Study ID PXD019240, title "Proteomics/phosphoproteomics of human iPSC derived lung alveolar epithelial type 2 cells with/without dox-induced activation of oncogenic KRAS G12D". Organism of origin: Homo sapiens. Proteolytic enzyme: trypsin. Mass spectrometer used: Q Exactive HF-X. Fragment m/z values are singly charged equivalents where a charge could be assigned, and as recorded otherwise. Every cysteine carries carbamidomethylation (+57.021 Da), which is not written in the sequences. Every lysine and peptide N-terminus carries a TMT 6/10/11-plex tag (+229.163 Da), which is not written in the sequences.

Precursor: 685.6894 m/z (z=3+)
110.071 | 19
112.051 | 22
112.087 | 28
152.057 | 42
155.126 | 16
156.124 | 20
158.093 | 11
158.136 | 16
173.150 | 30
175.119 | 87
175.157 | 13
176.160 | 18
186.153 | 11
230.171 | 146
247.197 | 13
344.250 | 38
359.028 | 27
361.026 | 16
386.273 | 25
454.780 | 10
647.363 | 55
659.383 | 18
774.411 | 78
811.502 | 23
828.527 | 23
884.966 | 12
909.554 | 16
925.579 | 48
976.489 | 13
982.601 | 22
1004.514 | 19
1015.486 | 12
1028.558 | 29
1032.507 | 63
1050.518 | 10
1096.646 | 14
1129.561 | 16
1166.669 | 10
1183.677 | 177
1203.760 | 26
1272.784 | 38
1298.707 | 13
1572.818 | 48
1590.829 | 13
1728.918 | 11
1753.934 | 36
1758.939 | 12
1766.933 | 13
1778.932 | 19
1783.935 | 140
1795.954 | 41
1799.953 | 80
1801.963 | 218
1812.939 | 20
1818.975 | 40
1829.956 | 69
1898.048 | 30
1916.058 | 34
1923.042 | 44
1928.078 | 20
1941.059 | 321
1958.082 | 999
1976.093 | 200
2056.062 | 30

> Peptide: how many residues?
Residue count: 15.

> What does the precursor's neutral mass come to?
2054.046 Da, where the mass equals 3 times (m/z − 1.00728).

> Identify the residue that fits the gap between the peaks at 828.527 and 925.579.
The interval measures 97.052 and matches proline (P), residue mass 97.053.

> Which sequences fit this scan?
  RGFS(ph)DSGGGPPAKQR - very high, 99%

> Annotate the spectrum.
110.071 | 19 unknown
112.051 | 22 unknown
112.087 | 28 immonium R-NH3
152.057 | 42 unknown
155.126 | 16 unknown
156.124 | 20 unknown
158.093 | 11 y1-NH3+
158.136 | 16 unknown
173.150 | 30 unknown
175.119 | 87 y1+
175.157 | 13 unknown
176.160 | 18 unknown
186.153 | 11 unknown
230.171 | 146 intact tag
247.197 | 13 unknown
344.250 | 38 unknown
359.028 | 27 unknown
361.026 | 16 unknown
386.273 | 25 b1+
454.780 | 10 y6-NH3++
647.363 | 55 unknown
659.383 | 18 b4-H3PO4+
774.411 | 78 b5-H3PO4+
811.502 | 23 y5-NH3+
828.527 | 23 y5+
884.966 | 12 unknown
909.554 | 16 unknown
925.579 | 48 y6+
976.489 | 13 unknown
982.601 | 22 y7+
1004.514 | 19 unknown
1015.486 | 12 unknown
1028.558 | 29 unknown
1032.507 | 63 b9-H3PO4+
1050.518 | 10 unknown
1096.646 | 14 y9+
1129.561 | 16 b10-H3PO4+
1166.669 | 10 unknown
1183.677 | 177 y10+
1203.760 | 26 unknown
1272.784 | 38 unknown
1298.707 | 13 y11+
1572.818 | 48 unknown
1590.829 | 13 unknown
1728.918 | 11 unknown
1753.934 | 36 unknown
1758.939 | 12 unknown
1766.933 | 13 unknown
1778.932 | 19 unknown
1783.935 | 140 unknown
1795.954 | 41 unknown
1799.953 | 80 unknown
1801.963 | 218 unknown
1812.939 | 20 unknown
1818.975 | 40 unknown
1829.956 | 69 unknown
1898.048 | 30 unknown
1916.058 | 34 unknown
1923.042 | 44 unknown
1928.078 | 20 unknown
1941.059 | 321 unknown
1958.082 | 999 unknown
1976.093 | 200 unknown
2056.062 | 30 unknown